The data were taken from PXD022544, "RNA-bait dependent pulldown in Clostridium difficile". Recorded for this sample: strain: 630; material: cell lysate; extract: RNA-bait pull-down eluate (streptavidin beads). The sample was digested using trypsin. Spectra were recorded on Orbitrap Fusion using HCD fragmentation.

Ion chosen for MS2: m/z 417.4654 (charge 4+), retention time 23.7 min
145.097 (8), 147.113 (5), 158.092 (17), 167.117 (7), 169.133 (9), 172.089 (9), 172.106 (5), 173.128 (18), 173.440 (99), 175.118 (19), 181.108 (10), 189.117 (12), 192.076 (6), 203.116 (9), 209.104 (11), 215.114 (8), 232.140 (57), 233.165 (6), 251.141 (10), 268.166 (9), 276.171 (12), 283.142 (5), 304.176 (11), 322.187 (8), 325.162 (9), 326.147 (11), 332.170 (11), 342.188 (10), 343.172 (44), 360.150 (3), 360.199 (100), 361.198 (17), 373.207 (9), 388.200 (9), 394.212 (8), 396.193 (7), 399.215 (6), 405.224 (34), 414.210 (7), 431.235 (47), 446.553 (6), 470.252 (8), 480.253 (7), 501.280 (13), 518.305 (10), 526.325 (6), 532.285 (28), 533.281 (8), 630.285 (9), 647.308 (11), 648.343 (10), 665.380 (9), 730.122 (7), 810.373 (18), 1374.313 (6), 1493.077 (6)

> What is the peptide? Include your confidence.
M(+15.99)LAHLFKYDTAQGR
Chance of being right: 99%

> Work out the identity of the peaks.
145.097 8 ?
147.113 5 ?
158.092 17 y1-NH3
167.117 7 ?
169.133 9 ?
172.089 9 y3-NH3++
172.106 5 ?
173.128 18 ?
173.440 99 ?
175.118 19 y1
181.108 10 internal-AH-CO
189.117 12 ?
192.076 6 ?
203.116 9 ?
209.104 11 internal-AH
215.114 8 y2-NH3
232.140 57 y2
233.165 6 ?
251.141 10 ?
268.166 9 b3-CH4SO
276.171 12 internal-FK
283.142 5 ?
304.176 11 ?
322.187 8 internal-LAH
325.162 9 ?
326.147 11 ?
332.170 11 ?
342.188 10 y3-H2O
343.172 44 y3-NH3
360.150 3 ?
360.199 100 y3
361.198 17 ?
373.207 9 ?
388.200 9 ?
394.212 8 ?
396.193 7 ?
399.215 6 ?
405.224 34 b4-CH4SO
414.210 7 y4-NH3
431.235 47 y4
446.553 6 ?
470.252 8 ?
480.253 7 ?
501.280 13 ?
518.305 10 b5-CH4SO
526.325 6 ?
532.285 28 y5
533.281 8 ?
630.285 9 y6-NH3
647.308 11 y6
648.343 10 ?
665.380 9 b6-CH4SO
730.122 7 ?
810.373 18 y7
1374.313 6 ?
1493.077 6 ?

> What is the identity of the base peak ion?
m/z 360.199: y3, the last 3 residues (QGR), charge 1+.

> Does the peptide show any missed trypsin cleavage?
1, located after K7.